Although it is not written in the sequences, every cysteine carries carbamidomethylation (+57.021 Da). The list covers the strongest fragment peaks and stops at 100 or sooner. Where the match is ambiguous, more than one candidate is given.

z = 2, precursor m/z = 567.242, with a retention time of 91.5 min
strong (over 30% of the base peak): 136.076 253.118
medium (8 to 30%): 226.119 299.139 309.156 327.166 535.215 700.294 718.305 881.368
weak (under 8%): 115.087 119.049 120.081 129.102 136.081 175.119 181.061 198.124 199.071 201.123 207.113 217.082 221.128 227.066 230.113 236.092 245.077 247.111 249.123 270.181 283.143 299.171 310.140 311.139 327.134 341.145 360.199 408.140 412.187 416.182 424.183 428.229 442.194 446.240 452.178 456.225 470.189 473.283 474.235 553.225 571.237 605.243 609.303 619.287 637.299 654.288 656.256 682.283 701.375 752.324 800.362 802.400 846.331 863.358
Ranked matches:
1) EDPQTFYYA, 99%
Calculated monoisotopic mass: 1132.4713 Da; Explained intensity: 81%; Source protein: Serotransferrin (TF, P02787); Residues: 108-116; Organism: Homo sapiens; Observed mass: 1132.469 Da; Specificity: one end was not made by the enzyme; Order not shown by the fragments: E1-D2, P3-Q4, Y8-A9
Labelled peaks: {"136.076": "imm(Y)", "253.118": "y2", "881.368": "b7", "226.119": "internal PQ", "299.139": "internal YY-CO", "718.305": "b6", "700.294": "b6-H2O", "309.156": "internal PQT-H2O", "327.166": "internal PQT", "553.225": "b5-H2O", "327.134": "internal YY", "863.358": "b7-H2O", "637.299": "internal PQTFY", "120.081": "imm(F)", "571.237": "b5", "474.235": "internal PQTF", "283.143": "internal FY-CO", "249.123": "internal TF", "412.187": "internal TFY", "227.066": "b2-H2O", "311.139": "internal FY", "245.077": "b2", "341.145": "internal DPQ", "416.182": "y3", "452.178": "b4-H2O", "470.189": "b4", "217.082": "a2", "198.124": "internal PQ-CO", "442.194": "a4", "221.128": "internal TF-CO", "800.362": "internal PQTFYY", "230.113": "internal QT"}

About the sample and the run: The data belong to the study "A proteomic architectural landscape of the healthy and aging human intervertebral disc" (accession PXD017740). Origin (species): Homo sapiens. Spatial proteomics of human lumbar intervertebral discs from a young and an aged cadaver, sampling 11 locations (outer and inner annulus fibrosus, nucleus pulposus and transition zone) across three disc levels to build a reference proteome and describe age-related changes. Sample details: material: intervertebral disc; extract: 4M guanidine hydrochloride extract, tryptic peptides; fraction: high pH reversed-phase fraction 2. Digestion: trypsin. Acquisition: HCD on Orbitrap Fusion Lumos.